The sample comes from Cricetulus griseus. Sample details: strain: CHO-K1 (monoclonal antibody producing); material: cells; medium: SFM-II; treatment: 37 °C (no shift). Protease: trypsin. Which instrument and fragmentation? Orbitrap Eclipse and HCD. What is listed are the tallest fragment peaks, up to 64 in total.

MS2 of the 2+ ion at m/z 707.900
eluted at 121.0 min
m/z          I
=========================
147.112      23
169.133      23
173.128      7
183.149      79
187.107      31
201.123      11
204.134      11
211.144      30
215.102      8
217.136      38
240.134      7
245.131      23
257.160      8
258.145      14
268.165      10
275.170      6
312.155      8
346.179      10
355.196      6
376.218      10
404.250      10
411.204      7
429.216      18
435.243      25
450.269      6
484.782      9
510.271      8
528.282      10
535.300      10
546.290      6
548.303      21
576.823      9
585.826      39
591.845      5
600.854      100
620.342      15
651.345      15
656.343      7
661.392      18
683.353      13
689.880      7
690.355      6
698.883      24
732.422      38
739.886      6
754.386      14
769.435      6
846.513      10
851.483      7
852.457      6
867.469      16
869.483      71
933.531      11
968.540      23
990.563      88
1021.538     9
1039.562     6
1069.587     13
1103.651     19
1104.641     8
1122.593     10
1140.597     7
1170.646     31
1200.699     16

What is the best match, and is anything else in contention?
DVPIGSIICITVGK
Confidence: 99%
Not ruled out: none close

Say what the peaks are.
147.112 [y1+], 187.107 [a2+], 204.134 [y2+], 215.102 [b2+], 240.134 [IGS-H2O internal], 258.145 [IGS internal], 268.165 [PIG internal], 312.155 [b3+], 355.196 [PIGS internal], 404.250 [y4+], 591.845 [y12-H2O++], 600.854 [y12++], 620.342 [y6+], 846.513 [y8+], 990.563 [y10+], 1103.651 [y11+], 1200.699 [y12+]

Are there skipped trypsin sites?
No, none.

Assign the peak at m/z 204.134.
The peak at m/z 204.134 is y2+: the last 2 residues (GK), charge 1+.

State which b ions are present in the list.
b2 and b3.